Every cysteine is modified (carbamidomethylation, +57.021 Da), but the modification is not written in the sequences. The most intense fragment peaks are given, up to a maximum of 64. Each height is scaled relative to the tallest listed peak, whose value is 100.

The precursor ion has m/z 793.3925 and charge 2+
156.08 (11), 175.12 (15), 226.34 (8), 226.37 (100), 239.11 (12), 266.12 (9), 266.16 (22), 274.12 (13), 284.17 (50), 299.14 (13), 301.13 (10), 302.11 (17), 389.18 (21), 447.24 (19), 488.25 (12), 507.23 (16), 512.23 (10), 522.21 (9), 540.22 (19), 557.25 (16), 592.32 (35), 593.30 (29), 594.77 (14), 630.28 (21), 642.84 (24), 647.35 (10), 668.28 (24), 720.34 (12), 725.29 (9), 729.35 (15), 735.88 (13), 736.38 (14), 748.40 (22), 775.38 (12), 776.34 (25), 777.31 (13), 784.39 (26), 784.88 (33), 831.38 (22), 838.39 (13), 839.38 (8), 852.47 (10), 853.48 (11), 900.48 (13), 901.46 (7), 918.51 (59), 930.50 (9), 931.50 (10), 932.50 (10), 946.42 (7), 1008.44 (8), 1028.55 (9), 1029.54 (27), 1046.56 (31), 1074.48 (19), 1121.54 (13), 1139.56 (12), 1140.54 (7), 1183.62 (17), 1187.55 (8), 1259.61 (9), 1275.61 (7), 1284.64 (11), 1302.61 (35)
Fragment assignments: 284.17 y2 +HK, 447.24 y3 +Y, 647.35 y5 +SL, 748.40 y6 +T, 918.51 y8 +GI, 1046.56 y9 +Q, 1183.62 y10 +H, 592.32 y10++, 642.84 y11++ +T, 735.88 y12++ +W, 302.11 b2 +DW, 540.22 b4 +TH, 668.28 b5 +Q, 838.39 b7 +GI, 1139.56 b10 +TSL, 1302.61 b11 +Y, 720.34 b12++ +H, 266.16 y2-H2O, 1028.55 y9-H2O, 1029.54 y9-NH3, 522.21 b4-H2O, 1008.44 b9-H2O, 1121.54 b10-H2O, 274.12 a2, 512.23 a4, 784.39 prec-H2O++, 784.88 prec-NH3++, 239.11 int TH, 266.12 int HQ, 301.13 int YH, 736.38 y12++ iso1
Likeliest peptide: DWTHQGITSLYHK
Conf.: 0.99
Calculated mass: 1584.7685 Da; Bonds covered: 10 of 12; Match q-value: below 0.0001; Source protein: Phosphatidate phosphatase LPIN3 (LPIN3, Q9BQK8); Protein positions: 665-677; Taxon: Homo sapiens; Precursor neutral mass: 1584.770 Da

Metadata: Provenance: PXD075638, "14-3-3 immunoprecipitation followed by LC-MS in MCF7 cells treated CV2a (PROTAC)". Taxon: Homo sapiens. Recorded for this sample: strain: MCF7; material: cells; extract: pan-14-3-3 immunoprecipitation. Proteins were cut into peptides with trypsin. Setup: Orbitrap Exploris 480, HCD.